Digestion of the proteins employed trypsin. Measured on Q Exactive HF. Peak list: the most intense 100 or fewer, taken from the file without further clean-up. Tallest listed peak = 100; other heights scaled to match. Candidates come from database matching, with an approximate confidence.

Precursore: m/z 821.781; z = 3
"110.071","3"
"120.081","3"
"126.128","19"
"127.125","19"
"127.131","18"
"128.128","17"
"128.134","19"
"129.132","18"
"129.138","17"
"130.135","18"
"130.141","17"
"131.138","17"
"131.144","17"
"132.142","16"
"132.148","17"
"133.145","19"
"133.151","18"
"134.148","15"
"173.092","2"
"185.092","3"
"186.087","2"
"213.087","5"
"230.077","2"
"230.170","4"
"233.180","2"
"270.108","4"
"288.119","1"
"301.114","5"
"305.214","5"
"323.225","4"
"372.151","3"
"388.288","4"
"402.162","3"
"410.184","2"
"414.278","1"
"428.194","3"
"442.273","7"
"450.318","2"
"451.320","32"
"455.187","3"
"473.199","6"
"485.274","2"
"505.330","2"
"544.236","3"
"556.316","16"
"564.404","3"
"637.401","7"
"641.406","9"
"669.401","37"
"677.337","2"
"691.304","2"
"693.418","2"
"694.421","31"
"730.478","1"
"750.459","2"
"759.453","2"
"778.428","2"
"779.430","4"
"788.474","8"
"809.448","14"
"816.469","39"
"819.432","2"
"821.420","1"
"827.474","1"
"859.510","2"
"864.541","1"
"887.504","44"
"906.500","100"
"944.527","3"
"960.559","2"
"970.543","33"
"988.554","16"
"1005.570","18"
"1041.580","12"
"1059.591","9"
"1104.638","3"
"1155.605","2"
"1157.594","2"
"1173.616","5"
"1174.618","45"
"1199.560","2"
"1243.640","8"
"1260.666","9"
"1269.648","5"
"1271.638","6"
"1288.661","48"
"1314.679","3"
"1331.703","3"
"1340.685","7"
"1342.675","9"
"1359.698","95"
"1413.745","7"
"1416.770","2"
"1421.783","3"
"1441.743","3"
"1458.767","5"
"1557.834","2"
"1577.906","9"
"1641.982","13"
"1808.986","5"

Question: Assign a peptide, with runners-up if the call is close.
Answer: [TMTpro]-HNLFATADNAVVPDGWK[TMTpro] (confident)

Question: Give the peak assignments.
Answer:
y5 906.500
b10 1359.698
b9 1288.661
b8 1174.618
b5 887.504
b4 816.469
b3 669.401
b6-H2O 970.543
y1 451.320
y3 694.421
reporter ion 133.145
reporter ion 126.128
reporter ion 128.134
reporter ion 127.125
y6 1005.570
reporter ion 129.132
reporter ion 133.151
reporter ion 130.135
reporter ion 127.131
reporter ion 128.128
reporter ion 131.138
reporter ion 130.141
reporter ion 131.144
reporter ion 132.148
reporter ion 129.138
b6 988.554
reporter ion 132.142
b2 556.316
reporter ion 134.148
y4 809.448
b7-H2O 1041.580
a9 1260.666
a3 641.406
b10-NH3 1342.675
b7 1059.591
a4 788.474
b1 442.273
y2 637.401
b9-NH3 1271.638
b11 1458.767
int. PD 213.087
whole tag 305.214
int. ADN 301.114
int. PDG 270.108
b11-NH3 1441.743
imm. F 120.081
y7 1104.638
imm. H 110.071
int. PD-CO 185.092
a10 1331.703
int. TADN 402.162
int. ADNA 372.151
a5 859.510
int. AT 173.092
a6 960.559
int. DN 230.077
b8-NH3 1157.594
b12 1557.834
b13-NH3++ 819.432
int. NA 186.087
a1 414.278
int. TAD 288.119

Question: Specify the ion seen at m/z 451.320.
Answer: What appears at m/z 451.320 is y1, namely the last residue (K), charge 1+.

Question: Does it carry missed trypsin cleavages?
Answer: It has none.